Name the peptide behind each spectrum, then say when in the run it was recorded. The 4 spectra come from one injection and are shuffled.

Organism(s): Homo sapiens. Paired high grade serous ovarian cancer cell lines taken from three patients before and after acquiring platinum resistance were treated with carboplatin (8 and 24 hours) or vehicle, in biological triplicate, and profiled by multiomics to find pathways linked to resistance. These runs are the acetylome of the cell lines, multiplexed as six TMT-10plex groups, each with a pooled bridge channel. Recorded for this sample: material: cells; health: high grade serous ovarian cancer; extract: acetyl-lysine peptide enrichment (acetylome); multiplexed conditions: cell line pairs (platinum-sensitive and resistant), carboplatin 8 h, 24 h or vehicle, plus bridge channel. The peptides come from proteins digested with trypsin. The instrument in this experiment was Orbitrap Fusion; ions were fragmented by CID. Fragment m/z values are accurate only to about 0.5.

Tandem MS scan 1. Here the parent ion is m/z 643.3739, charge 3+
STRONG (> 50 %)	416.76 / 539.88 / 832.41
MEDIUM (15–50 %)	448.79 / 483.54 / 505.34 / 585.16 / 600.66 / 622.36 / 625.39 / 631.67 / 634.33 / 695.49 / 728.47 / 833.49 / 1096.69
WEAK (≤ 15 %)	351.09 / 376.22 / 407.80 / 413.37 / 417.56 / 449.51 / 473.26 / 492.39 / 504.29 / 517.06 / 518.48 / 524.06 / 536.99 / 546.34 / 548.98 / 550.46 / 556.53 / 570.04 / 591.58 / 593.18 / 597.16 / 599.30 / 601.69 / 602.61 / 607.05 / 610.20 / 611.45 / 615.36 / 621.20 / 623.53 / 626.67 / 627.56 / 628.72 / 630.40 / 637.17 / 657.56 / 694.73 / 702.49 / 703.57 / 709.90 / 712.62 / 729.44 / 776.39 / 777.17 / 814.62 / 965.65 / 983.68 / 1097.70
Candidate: [TMT6plex]-SLGK[Acetyl]APASLPTEEK[TMT6plex] - 0.99
Peak identities:
y1: 376.22
b6(2+): 413.37
y5(2+): 416.76
b7(2+): 448.79
y6(2+): 473.26
b8-H2O(2+): 483.54
b8(2+): 492.39
y2: 505.34
b9-H2O(2+): 539.88
b9(2+): 548.98
y10-H2O(2+): 627.56
y3: 634.33
b4: 657.56
b12-H2O(2+): 703.57
b5: 728.47
b5 isotope: 729.44
b13(2+): 777.17
y5: 832.41
y5 isotope: 833.49
b8: 983.68
b9: 1096.69
b9 isotope: 1097.70
RT (min): 66.3

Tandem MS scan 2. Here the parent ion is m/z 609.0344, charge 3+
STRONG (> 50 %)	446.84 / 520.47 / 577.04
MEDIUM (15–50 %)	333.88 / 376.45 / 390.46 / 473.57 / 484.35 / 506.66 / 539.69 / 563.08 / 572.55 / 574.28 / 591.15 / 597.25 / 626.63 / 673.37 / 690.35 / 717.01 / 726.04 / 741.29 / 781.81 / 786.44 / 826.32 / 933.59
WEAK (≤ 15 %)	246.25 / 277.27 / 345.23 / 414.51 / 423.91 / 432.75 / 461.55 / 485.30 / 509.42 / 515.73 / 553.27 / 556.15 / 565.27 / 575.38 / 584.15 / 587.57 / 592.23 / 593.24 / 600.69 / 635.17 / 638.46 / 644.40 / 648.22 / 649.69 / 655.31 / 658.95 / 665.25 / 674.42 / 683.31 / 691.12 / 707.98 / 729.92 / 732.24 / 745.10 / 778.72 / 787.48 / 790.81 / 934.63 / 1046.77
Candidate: [TMT6plex]-GEHLLLFLVQTVAR - 0.99
Peak identities:
y2: 246.25
b3(2+): 277.27
b4(2+): 333.88
y3: 345.23
b5(2+): 390.46
b6(2+): 446.84
b7(2+): 520.47
b3: 553.27
y5: 574.28
y5 isotope: 575.38
b8(2+): 577.04
b9(2+): 626.63
y6-H2O: 655.31
y6: 673.37
y6 isotope: 674.42
b10(2+): 690.35
b11(2+): 741.29
y7: 786.44
y7 isotope: 787.48
b12(2+): 790.81
b13(2+): 826.32
y8: 933.59
y8 isotope: 934.63
y9: 1046.77
RT (min): 144.0

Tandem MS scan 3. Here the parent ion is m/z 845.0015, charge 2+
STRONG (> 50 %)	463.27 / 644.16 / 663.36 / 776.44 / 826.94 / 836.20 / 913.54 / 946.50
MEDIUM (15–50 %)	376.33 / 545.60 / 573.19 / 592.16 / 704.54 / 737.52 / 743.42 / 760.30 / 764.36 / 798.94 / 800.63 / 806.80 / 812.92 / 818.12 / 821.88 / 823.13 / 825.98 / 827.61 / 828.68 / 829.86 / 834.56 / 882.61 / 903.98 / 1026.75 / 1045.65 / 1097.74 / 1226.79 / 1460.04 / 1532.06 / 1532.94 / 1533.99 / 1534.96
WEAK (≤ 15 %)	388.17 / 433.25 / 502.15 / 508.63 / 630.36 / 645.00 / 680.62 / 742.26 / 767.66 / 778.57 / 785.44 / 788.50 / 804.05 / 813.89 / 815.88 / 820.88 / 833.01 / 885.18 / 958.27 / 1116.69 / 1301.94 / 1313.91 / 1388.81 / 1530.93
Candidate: [TMT6plex]-ASNAAVK[Acetyl]LAESK[TMT6plex] - 0.99
Peak identities:
y1: 376.33
b2: 388.17
y2: 463.27
b3: 502.15
b4: 573.19
y3: 592.16
y4: 663.36
b6: 743.42
y5: 776.44
precursor-H2O(2+): 836.20
b7: 913.54
y6: 946.50
y7: 1045.65
b9: 1097.74
y8: 1116.69
b10: 1226.79
y11: 1388.81
RT (min): 60.0

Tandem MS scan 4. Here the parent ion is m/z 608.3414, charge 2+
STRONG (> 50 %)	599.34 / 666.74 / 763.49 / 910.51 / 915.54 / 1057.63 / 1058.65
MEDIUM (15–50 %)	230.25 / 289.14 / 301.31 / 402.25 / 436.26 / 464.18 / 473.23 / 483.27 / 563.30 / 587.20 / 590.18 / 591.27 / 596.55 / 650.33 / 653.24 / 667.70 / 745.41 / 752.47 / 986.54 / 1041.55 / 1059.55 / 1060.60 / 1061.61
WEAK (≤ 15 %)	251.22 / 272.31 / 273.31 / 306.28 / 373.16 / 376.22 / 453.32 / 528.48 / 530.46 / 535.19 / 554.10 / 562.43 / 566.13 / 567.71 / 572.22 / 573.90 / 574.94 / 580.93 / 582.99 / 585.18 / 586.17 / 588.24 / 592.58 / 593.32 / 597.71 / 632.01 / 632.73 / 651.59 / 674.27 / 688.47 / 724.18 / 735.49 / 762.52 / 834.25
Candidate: [TMT6plex]-AYVSLFMR - 0.99
Peak identities:
a1: 273.31
y2-NH3: 289.14
b1: 301.31
y2: 306.28
a2: 436.26
y3: 453.32
b2: 464.18
a3: 535.19
b3: 563.30
y4: 566.13
precursor-H2O(2+): 599.34
b4: 650.33
y5: 653.24
b5-H2O: 745.41
y6: 752.47
b5: 763.49
b6: 910.51
y7: 915.54
b7: 1041.55
RT (min): 89.4